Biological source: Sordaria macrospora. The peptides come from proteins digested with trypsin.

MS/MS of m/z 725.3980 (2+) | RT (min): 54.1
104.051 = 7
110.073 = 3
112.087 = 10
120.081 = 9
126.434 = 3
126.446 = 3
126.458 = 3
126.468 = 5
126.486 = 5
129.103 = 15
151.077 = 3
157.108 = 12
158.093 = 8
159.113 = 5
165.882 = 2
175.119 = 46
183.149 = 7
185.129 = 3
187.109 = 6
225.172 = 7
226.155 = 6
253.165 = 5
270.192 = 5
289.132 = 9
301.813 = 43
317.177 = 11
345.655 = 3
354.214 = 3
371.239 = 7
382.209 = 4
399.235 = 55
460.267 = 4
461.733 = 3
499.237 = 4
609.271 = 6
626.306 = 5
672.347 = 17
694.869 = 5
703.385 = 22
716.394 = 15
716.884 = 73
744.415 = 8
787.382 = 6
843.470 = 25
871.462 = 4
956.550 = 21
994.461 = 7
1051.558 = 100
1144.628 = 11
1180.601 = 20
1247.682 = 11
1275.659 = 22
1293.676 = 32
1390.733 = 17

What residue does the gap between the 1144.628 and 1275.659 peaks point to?
The separation is 131.031, consistent with methionine (M) at residue mass 131.040.

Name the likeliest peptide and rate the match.
RLEPFTVISTMR (99%)

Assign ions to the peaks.
y9: 1051.558
p-NH3++: 716.884
b3: 399.235
y1: 175.119
y11: 1293.676
b7: 843.470
b11: 1275.659
b8: 956.550
y10: 1180.601
p-H2O++: 716.394
y1-H2O: 157.108
b10: 1144.628
a11: 1247.682
imm. R-NH3: 112.087
imm. F: 120.081
y2-NH3: 289.132
y1-NH3: 158.093
b6: 744.415
a3: 371.239
imm. M: 104.051
b2: 270.192
b2-NH3: 253.165
b3-NH3: 382.209

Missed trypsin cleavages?
1 left uncut: after R1.

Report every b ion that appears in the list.
b2, b3, b6, b7, b8, b10 and b11.

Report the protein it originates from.
D-3-phosphoglycerate dehydrogenase (SMACR_01573, A0A8S9A2F5), residues 79 to 90.

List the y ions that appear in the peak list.
y1, y9, y10 and y11.